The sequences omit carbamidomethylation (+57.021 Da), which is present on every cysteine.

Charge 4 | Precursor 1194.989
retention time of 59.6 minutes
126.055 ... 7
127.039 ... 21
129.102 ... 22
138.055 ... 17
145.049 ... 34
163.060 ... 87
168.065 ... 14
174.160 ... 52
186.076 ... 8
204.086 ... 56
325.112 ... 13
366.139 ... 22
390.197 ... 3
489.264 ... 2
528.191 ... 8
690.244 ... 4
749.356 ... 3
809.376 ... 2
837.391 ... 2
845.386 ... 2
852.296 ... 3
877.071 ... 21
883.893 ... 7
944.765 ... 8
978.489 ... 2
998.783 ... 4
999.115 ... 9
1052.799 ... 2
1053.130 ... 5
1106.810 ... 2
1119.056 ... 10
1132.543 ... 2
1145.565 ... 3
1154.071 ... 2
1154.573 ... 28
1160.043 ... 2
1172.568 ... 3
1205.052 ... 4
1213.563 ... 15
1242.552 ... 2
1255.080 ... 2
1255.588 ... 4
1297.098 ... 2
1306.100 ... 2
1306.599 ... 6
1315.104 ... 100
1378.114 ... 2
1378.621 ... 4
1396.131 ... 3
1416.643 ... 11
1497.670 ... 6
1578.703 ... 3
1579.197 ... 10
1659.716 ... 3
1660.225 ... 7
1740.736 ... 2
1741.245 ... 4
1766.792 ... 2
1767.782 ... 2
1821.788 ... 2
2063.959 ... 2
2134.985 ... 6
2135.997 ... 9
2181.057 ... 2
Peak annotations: -
Proposed sequence: no reliable match
Precursor neutral mass: 4775.927 Da

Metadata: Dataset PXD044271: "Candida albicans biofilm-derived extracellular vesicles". Taxonomy: Candida albicans. Conditions of this sample: strain: SC5314; material: biofilm-derived extracellular vesicles; medium: RPMI 1640 with HEPES; time: 48 h biofilm growth. The protease used was trypsin. Run on Q Exactive HF.